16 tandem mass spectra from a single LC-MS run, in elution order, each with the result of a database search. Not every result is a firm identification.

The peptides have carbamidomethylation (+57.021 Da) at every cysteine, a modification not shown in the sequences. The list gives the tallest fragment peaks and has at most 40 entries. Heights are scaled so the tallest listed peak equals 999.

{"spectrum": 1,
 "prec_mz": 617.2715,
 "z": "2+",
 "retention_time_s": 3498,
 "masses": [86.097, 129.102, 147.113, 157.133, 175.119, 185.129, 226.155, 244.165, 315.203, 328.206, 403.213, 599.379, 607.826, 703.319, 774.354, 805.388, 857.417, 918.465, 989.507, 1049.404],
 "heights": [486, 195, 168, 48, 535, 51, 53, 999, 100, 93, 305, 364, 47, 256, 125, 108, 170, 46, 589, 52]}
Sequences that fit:
* LADCAGQDPMR (99%)
Elemental formula: C48H80N16O18S2; Intensity explained: 39%; Bond coverage: 5 of 10; Source protein: DNA topoisomerase 4 subunit B (parE, Q88DB2)
Identified fragments: {"86.10": "imm(L/I)", "157.13": "a2", "175.12": "y1", "185.13": "b2", "403.21": "y3", "703.32": "y6", "774.35": "y7", "1049.40": "y9"}

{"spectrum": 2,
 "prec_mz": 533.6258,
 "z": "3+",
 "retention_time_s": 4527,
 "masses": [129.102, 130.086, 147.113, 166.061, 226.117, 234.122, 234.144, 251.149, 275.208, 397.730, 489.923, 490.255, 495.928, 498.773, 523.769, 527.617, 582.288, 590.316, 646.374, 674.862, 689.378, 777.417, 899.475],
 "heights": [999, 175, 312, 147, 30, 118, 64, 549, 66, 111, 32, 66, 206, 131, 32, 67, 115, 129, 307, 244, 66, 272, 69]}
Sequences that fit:
* LHTKDNLMEELKK (90%)
Elemental formula: C69H119N19O22S; Intensity explained: 74%; Bond coverage: 6 of 12; Source protein: Signal recognition particle receptor FtsY (ftsY, Q88CR9)
Identified fragments: {"129.10": "y1-H2O", "130.09": "y1-NH3", "147.11": "y1", "251.15": "b2", "275.21": "y2", "495.93": "y12(3+)", "527.62": "prec-H2O(3+)", "646.37": "y5", "674.86": "y11(2+)", "777.42": "y6"}

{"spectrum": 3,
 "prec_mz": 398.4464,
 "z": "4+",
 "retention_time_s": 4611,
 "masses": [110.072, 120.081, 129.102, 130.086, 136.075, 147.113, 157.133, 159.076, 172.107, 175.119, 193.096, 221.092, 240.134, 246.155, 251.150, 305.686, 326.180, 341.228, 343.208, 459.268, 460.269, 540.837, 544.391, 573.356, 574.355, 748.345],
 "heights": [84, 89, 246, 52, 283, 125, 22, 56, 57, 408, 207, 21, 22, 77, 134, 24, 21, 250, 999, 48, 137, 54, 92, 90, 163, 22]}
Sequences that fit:
* YTHQFASADNIPAR (90%)
Elemental formula: C70H103N21O22; Intensity explained: 55%; Bond coverage: 4 of 13; Source protein: Acetolactate synthase (PP_1157, Q877U6)
Identified fragments: {"110.07": "imm(H)", "120.08": "imm(F)", "136.08": "imm(Y)", "159.08": "internal AS", "172.11": "y3(2+)", "175.12": "y1", "246.16": "y2", "326.18": "y3-NH3", "343.21": "y3", "748.35": "b6"}

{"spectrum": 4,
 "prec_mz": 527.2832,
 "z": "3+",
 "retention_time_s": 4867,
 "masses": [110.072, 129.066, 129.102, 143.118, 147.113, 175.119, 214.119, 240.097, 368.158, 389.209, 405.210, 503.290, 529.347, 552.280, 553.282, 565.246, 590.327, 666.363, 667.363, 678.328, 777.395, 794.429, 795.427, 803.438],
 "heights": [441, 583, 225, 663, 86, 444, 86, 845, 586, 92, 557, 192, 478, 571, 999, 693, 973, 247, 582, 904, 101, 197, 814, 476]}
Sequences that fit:
* HGGQGGAIVNVSSVAAR (90%)
Elemental formula: C65H110N24O22; Intensity explained: 36%; Bond coverage: 6 of 16; Source protein: 2,3-dihydroxy-2,3-dihydro-p-cumate dehydrogenase (PP_3547, Q88H18)
Identified fragments: {"110.07": "imm(H)", "175.12": "y1", "389.21": "b9(2+)", "503.29": "y5", "565.25": "b7", "590.33": "y6", "678.33": "b8", "777.40": "b9", "803.44": "y8"}

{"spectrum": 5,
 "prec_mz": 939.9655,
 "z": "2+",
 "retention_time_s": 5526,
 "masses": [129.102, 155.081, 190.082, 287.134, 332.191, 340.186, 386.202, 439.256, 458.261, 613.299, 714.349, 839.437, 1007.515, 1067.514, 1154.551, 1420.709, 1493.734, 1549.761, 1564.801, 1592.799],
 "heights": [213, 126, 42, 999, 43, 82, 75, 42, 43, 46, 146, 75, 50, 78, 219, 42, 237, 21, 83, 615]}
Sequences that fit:
* RQQAETPQQSPLEVPGN (90%)
Elemental formula: C78H127N25O29; Intensity explained: 85%; Bond coverage: 7 of 16; Source protein: LPS-assembly lipoprotein LptE (lptE, Q88DN0)
Identified fragments: {"155.08": "internal PG", "190.08": "y2", "287.13": "y3", "340.19": "internal PLE", "386.20": "y4", "439.26": "internal PLEV", "613.30": "b5", "714.35": "b6", "1067.51": "b9", "1154.55": "b10", "1493.73": "b13", "1564.80": "a14", "1592.80": "b14"}

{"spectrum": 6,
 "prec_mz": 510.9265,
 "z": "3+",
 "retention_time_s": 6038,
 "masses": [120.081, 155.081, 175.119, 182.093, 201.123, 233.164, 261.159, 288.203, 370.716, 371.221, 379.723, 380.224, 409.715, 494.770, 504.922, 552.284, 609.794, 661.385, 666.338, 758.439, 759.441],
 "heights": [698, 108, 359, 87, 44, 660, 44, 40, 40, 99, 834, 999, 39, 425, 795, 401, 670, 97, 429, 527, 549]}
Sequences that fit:
* QAIDDAVAGRPFDR (90%)
Elemental formula: C65H103N21O22; Intensity explained: 49%; Bond coverage: 6 of 13; Source protein: Peptidase (yegQ, Q88KT3)
Identified fragments: {"120.08": "imm(F)", "175.12": "y1", "182.09": "b2-H2O", "409.72": "y7(2+)", "494.77": "y9(2+)", "504.92": "prec-H2O(3+)", "552.28": "y10(2+)", "609.79": "y11(2+)", "666.34": "y12(2+)"}

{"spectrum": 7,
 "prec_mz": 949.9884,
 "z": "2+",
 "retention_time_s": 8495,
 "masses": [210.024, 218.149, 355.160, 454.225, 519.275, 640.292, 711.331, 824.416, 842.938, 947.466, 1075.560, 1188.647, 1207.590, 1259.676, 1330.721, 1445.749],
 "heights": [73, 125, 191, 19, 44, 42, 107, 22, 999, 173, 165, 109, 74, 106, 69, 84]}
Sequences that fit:
* VDPAADAALKADLEATEAK (99%)
Elemental formula: C81H135N21O31; Intensity explained: 94%; Bond coverage: 9 of 18; Source protein: Imelysin-like domain-containing protein (PP_0913, Q88PD7)
Identified fragments: {"218.15": "y2", "355.16": "internal DPAA", "454.23": "b5", "519.28": "y5", "640.29": "b7", "711.33": "b8", "824.42": "b9", "842.94": "y17(2+)", "947.47": "y9", "1075.56": "y10", "1188.65": "y11", "1259.68": "y12", "1330.72": "y13", "1445.75": "y14"}

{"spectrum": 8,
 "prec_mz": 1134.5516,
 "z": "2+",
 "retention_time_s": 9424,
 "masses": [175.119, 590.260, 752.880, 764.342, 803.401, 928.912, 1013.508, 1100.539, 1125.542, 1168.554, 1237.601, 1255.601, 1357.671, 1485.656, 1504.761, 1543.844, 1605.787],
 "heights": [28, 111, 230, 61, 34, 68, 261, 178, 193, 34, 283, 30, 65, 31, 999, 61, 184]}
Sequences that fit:
* GQGYAWTPGIHSPEQIQGWR (90%)
Elemental formula: C103H146N30O29; Intensity explained: 88%; Bond coverage: 6 of 19; Source protein: NADH-dependent flavin oxidoreductase, Oye family (PP_2486, Q88K07)
Identified fragments: {"175.12": "y1", "752.88": "y13(2+)", "764.34": "b7", "803.40": "y14(2+)", "1013.51": "y8", "1100.54": "y9", "1125.54": "prec-H2O(2+)", "1168.55": "b11", "1237.60": "y10", "1255.60": "b12", "1504.76": "y13", "1605.79": "y14"}

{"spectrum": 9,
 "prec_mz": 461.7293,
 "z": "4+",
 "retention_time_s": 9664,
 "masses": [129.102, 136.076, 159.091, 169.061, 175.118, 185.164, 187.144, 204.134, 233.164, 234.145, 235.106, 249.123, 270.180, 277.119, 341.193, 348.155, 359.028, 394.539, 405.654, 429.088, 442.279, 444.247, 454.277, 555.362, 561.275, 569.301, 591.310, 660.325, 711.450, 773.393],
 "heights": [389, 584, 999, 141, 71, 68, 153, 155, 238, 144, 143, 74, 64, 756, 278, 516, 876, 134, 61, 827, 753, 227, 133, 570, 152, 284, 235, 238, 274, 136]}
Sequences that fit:
* EGDFTLHGLTGFDLHGK (90%)
Elemental formula: C83H122N22O26; Intensity explained: 19%; Bond coverage: 6 of 16; Source protein: D-lactate dehydrogenase (ldhA, Q88MC4)
Identified fragments: {"129.10": "y1-H2O", "169.06": "b2-H2O", "204.13": "y2", "341.19": "y3", "394.54": "y11(3+)", "454.28": "y4", "569.30": "y5", "591.31": "y11(2+)", "773.39": "y7"}

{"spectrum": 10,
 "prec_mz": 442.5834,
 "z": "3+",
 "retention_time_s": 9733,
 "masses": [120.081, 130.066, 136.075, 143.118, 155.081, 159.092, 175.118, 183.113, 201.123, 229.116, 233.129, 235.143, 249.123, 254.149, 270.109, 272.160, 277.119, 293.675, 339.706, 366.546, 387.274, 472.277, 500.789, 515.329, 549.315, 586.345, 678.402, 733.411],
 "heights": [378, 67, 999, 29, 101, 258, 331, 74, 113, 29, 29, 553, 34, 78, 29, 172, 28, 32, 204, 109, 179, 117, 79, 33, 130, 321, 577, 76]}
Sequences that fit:
* LDPGPLFPWKR (99%)
Elemental formula: C65H96N16O14; Intensity explained: 39%; Bond coverage: 6 of 10; Source protein: N-acetylmuramoyl-L-alanine amidase (amiD, Q88RJ9)
Identified fragments: {"120.08": "imm(F)", "159.09": "imm(W)", "175.12": "y1", "201.12": "a2", "229.12": "b2", "270.11": "internal DPG", "293.68": "y4(2+)", "366.55": "y9(3+)", "472.28": "y7(2+)", "500.79": "y8(2+)", "549.32": "y9(2+)", "586.35": "y4", "733.41": "y5"}

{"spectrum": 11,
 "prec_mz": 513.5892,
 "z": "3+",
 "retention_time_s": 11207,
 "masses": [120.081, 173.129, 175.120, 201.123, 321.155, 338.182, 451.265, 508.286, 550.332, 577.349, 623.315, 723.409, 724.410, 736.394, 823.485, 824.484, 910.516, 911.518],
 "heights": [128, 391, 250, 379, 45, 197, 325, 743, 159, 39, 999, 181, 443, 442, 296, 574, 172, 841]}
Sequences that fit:
* MSGLEDGIIDGLYR (90%)
Elemental formula: C66H107N17O23S; Intensity explained: 45%; Bond coverage: 6 of 13; Source protein: Dyp-type peroxidase family protein (PP_3248, Q88HV5)
Identified fragments: {"175.12": "y1", "321.16": "y2-NH3", "338.18": "y2", "451.27": "y3", "508.29": "y4", "623.32": "y5", "736.39": "y6"}

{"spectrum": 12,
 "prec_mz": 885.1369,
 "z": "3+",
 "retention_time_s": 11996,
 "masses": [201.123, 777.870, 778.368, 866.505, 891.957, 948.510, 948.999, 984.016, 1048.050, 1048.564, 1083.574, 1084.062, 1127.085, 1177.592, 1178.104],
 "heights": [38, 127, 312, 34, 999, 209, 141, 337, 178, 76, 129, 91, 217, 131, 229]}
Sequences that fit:
* VTVTSAQAIPEAWTPGSAAEELLRR (90%)
Elemental formula: C116H189N33O38; Intensity explained: 69%; Bond coverage: 8 of 24; Source protein: Short-chain dehydrogenase (PP_0738, Q88PW0)
Identified fragments: {"201.12": "b2", "891.96": "y16(2+)", "948.51": "y17(2+)", "984.02": "y18(2+)", "1048.05": "y19(2+)", "1083.57": "y20(2+)", "1127.09": "y21(2+)", "1177.59": "y22(2+)"}

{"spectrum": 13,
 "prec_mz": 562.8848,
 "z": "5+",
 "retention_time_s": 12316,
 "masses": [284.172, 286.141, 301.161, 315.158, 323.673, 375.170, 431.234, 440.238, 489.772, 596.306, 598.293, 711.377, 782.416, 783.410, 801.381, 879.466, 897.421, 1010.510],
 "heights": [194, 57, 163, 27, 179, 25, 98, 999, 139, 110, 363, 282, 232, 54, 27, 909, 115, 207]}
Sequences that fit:
* MKDWLDEIKWNSDGLVPAIAQDHK as its M+1 isotope (50%)
* MKDWLDEIKWDSNGLVPAIAQDHK as its M+1 isotope (20%)
* MKDWLDEIKWDSDGLVPAIAQDHK (15%)
Another sequence also explains some of the peaks.
Identified fragments (best match): {"284.17": "y2", "286.14": "internal DGL", "375.17": "b3", "431.23": "y8-H2O(2+)", "440.24": "y8(2+)", "489.77": "y9(2+)", "596.31": "internal PAIAQD", "598.29": "y5", "711.38": "y6", "782.42": "y7", "879.47": "y8"}

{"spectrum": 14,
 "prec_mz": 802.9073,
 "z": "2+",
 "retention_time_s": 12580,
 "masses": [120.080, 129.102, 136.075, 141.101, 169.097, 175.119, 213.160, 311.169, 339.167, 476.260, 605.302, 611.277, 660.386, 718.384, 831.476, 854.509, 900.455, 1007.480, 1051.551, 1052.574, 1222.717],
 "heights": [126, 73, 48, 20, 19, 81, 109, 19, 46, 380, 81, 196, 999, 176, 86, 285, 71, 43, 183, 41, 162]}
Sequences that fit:
* (-17.03)-QNLSQGYILEPFGR (99%)
Elemental formula: C73H109N19O22; Intensity explained: 44%; Bond coverage: 8 of 13; Source protein: Alginate biosynthesis protein AlgA (PP_1776, Q88M00)
Identified fragments: {"120.08": "imm(F)", "136.08": "imm(Y)", "175.12": "y1", "311.17": "a3", "339.17": "b3", "476.26": "y4", "605.30": "y5", "611.28": "b6", "718.38": "y6", "831.48": "y7", "1051.55": "y9"}

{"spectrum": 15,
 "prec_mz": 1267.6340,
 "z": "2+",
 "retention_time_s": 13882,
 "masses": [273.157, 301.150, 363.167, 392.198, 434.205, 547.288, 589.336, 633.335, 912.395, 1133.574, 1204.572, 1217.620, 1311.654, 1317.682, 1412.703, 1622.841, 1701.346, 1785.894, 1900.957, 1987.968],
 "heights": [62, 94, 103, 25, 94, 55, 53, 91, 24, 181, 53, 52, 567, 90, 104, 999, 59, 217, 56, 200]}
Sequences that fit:
* YAQALSDYPLTPYLAYDELTAR (90%)
Elemental formula: C117H172N26O37; Intensity explained: 78%; Bond coverage: 9 of 21; Source protein: Soluble lytic transglycosylase (PP_2130, Q88L07)
Identified fragments: {"363.17": "b3", "434.21": "b4", "547.29": "b5", "589.34": "y5", "912.40": "b8", "1311.65": "y11", "1412.70": "y12", "1622.84": "y14", "1785.89": "y15", "1900.96": "y16", "1987.97": "y17"}

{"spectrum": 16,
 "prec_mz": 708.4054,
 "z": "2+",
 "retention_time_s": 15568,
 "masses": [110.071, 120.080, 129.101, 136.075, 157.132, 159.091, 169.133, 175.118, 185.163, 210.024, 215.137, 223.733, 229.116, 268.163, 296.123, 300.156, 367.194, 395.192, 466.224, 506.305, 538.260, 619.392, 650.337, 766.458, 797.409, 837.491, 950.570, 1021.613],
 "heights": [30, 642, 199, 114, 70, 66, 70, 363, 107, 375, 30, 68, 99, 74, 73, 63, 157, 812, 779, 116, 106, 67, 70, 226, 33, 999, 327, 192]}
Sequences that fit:
* (-17.03)-QSPVALAFLAFIR (99%)
Elemental formula: C69H106N16O16; Intensity explained: 78%; Bond coverage: 8 of 12; Source protein: Transcriptional regulator, LysR family (PP_5348, Q88C35)
Identified fragments: {"120.08": "imm(F)", "175.12": "y1", "268.16": "internal PVA", "296.12": "b3", "367.19": "a4", "395.19": "b4", "466.22": "b5", "506.31": "y4", "619.39": "y5", "650.34": "b7", "766.46": "y6", "797.41": "b8", "837.49": "y7", "950.57": "y8", "1021.61": "y9"}

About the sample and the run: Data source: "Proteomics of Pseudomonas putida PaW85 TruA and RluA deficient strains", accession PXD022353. Sample source (organism): Pseudomonas putida KT2440. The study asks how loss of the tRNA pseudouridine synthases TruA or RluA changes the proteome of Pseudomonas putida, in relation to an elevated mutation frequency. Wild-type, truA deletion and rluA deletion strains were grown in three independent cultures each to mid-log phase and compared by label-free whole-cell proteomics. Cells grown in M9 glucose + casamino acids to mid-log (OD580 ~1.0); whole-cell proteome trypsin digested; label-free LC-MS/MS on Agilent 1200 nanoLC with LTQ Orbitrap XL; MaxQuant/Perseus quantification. Sample conditions: strain: PaW85 (KT2440 isogenic); material: whole cells; genotype: wild type; medium: M9 glucose + casamino acids; time: mid-log phase. Protease used: trypsin. Instrument of acquisition: LTQ Orbitrap XL.